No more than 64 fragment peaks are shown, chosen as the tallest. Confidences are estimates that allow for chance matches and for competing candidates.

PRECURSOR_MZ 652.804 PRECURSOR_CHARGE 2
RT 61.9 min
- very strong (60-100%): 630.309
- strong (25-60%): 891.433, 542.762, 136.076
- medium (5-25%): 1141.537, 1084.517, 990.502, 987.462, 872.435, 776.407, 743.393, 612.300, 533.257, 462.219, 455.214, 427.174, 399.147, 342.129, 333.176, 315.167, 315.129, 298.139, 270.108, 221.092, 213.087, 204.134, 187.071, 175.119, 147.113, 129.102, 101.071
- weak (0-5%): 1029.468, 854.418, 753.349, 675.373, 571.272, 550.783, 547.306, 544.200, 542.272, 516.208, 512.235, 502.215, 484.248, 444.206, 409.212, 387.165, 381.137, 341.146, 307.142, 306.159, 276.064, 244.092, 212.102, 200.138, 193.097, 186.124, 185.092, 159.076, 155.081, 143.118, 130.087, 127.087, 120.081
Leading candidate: YGPN[+0.9840]ELPAEEGK (near certain, 99%)
PTMs: deamidation on N4
Theoretical neutral mass: 1303.5932 Da
Backbone bonds with an ion: 11 of 11
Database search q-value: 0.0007
Organism: Mus musculus
Measured neutral mass: 1303.593 Da
Order not fixed by the main ion series: none
Assignments:
y6	630.31
imm. Y	136.08
y10^2+	542.76
y7	743.39
int. PN[+0.9840]E	342.13
y9	987.46
int. PN[+0.9840]	213.09
y8	872.44
y1-18	129.10
y2	204.13
int. GPN[+0.9840]	270.11
y3	333.18
int. PN[+0.9840]EL	455.21
y11	1141.54
y1	147.11
y10	1084.52
y4	462.22
y6-18	612.30
int. PAE	298.14
y3-18	315.17
b2	221.09
int. EG	187.07
y5	533.26
a2	193.10
int. GP-28	127.09
int. GP	155.08
int. PN[+0.9840]-28	185.09
y6-17^2+	307.14
y1-17	130.09
y8-18	854.42
b5-18	544.20
y4-18	444.21
int. EG-28	159.08
y11^2+	571.27
y2-18	186.12

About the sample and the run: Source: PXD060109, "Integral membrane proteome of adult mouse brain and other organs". The sample analysed here came from Mus musculus. Sample conditions: genotype: wild type; material: skeletal muscle; extract: integral membrane fraction (carbonate-extracted); time: adult. Enzyme used for proteolysis: trypsin.